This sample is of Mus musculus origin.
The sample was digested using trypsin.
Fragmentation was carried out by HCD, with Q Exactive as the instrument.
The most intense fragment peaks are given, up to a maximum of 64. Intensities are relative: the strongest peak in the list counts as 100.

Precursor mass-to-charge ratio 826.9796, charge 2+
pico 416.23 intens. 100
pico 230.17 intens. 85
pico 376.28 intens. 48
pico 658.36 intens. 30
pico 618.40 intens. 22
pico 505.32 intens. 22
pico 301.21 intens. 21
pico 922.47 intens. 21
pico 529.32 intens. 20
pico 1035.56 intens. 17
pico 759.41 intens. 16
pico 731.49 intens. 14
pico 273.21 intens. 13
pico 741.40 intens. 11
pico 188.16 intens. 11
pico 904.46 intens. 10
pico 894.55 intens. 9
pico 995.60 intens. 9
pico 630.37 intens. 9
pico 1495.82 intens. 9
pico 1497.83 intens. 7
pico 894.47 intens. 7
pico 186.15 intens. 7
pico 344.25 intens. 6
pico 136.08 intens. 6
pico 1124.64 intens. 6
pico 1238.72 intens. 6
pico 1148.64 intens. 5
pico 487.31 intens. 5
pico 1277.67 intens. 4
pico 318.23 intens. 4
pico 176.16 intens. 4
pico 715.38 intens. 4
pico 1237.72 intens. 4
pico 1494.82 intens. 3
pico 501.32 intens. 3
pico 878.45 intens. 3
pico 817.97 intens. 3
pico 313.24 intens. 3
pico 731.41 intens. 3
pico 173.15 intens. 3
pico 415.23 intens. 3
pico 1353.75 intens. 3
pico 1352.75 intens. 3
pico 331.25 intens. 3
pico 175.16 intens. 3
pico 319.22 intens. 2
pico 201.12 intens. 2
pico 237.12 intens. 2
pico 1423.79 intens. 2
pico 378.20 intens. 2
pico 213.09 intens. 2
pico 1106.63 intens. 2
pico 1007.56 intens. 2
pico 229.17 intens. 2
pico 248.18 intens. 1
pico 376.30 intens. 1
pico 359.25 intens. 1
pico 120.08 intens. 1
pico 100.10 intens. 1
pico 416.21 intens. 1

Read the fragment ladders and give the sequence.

The precursor at m/z 826.9796, charge 2+, has a neutral mass of 1651.945 Da.

In the y series, reading runs from the C-terminus and begins at water plus a proton (19.018):
y1 376.28: +357.26 = K(+229.16)
y2 505.32: +129.04 = E
y3 618.40: +113.08 = L/I
y4 731.49: +113.09 = L/I
y5 894.55: +163.06 = Y
y6 995.60: +101.05 = T
y7 1124.64: +129.04 = E
y8 1237.72: +113.08 = L/I
y9 1352.75: +115.03 = D
The whole peptide (MH+) lies 300.20 above the last y ion, matching A with the terminal +229.16

b ladder from the N-terminus, baseline proton = 1.007:
b1 301.21: +300.20 = A with the terminal +229.16
b2 416.23: +115.02 = D
b3 529.32: +113.09 = L/I
b4 658.36: +129.04 = E
b5 759.41: +101.05 = T
b6 922.47: +163.06 = Y
b7 1035.56: +113.09 = L/I
b8 1148.64: +113.08 = L/I
The gap from the last b ion to the whole peptide (MH+, less water) is 486.30, which corresponds to maybe E + K(+229.16); order not shown

So the match is (tmt)-ADIETYLLEK(tmt), and its mass works out to 1651.944 Da. Caveat: nothing in these steps tells L from I.

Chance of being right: 99%
Explained peaks: 416.23 (b2+), 230.17 (whole tag), 376.28 (y1+), 658.36 (b4+), 618.40 (y3+), 505.32 (y2+), 301.21 (b1+), 922.47 (b6+), 529.32 (b3+), 1035.56 (b7+), 759.41 (b5+), 731.49 (y4+), 273.21 (a1+), 741.40 (b5-H2O+), 904.46 (b6-H2O+), 894.55 (y5+), 995.60 (y6+), 630.37 (a4+), 894.47 (a6+), 136.08 (Y immonium), 1124.64 (y7+), 1238.72 (y8+ isotope), 1148.64 (b8+), 487.31 (y2-H2O+), 1237.72 (y8+), 501.32 (a3+), 817.97 (precursor-H2O++), 731.41 (a5+), 1353.75 (y9+ isotope), 1352.75 (y9+), 378.20 (TYL internal), 1106.63 (y7-H2O+), 1007.56 (a7+), 359.25 (y1-NH3+)